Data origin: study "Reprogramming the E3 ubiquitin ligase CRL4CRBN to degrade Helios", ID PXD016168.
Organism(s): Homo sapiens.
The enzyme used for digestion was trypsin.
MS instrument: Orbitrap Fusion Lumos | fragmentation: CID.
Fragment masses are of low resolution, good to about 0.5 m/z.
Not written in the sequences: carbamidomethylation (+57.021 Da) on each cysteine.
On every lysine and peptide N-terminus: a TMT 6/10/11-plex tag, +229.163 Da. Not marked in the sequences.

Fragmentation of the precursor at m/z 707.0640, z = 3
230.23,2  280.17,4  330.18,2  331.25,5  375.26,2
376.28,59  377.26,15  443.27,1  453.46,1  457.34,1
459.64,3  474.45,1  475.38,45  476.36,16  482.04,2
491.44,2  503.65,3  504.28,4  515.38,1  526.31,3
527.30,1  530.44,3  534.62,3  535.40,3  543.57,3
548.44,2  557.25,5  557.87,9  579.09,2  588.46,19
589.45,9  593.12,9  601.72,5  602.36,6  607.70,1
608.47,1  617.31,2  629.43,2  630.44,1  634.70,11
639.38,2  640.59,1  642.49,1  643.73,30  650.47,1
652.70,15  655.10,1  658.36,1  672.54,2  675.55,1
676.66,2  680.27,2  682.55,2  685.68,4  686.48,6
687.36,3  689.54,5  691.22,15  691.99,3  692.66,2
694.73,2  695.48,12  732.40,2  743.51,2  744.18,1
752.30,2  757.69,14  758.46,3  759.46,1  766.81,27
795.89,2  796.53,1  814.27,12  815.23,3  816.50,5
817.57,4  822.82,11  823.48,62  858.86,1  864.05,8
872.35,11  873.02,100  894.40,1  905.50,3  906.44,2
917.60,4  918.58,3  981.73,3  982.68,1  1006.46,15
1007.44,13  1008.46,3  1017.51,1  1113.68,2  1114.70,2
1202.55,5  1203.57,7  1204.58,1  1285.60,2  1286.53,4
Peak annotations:
m/z 376.28: y_1 +K
m/z 475.38: y_2 +V
m/z 588.46: y_3 +L
m/z 816.50: y_5 +ID
m/z 917.60: y_6 +T
m/z 1113.68: y_8 +PV
m/z 331.25: b_1 +T
m/z 629.43: b_4 +PSN
m/z 905.50: b_6 +EM(+15.99)
m/z 1006.46: b_7 +T
m/z 1202.55: b_9 +PV
m/z 652.70: b_10(2+) +T
m/z 766.81: b_12(2+) +ID
m/z 822.82: b_13(2+) +L
m/z 872.35: b_14(2+) +V
m/z 686.48: y_4-NH3
m/z 593.12: b_9-H2O(2+)
m/z 643.73: b_10-H2O(2+)
m/z 757.69: b_12-H2O(2+)
m/z 814.27: b_13-H2O(2+)
m/z 377.26: y_1 iso1
m/z 476.36: y_2 iso1
m/z 589.45: y_3 iso1
m/z 687.36: y_4-NH3 iso1
m/z 906.44: b_6 iso1
Candidates, best first: {"TPSNEM(+15.99)TPVTIDLVK": "almost certain, 99%"}
Modified residues: oxidation on M6
Theoretical neutral mass: 2118.1648 Da
Matched intensity: 47%
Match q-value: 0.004
From protein: PAX3- and PAX7-binding protein 1 (PAXBP1, Q9Y5B6)
Residues: 378-392
Order not fixed by the main ion series: P2-N4, E5-M6, P8-V9, I11-D12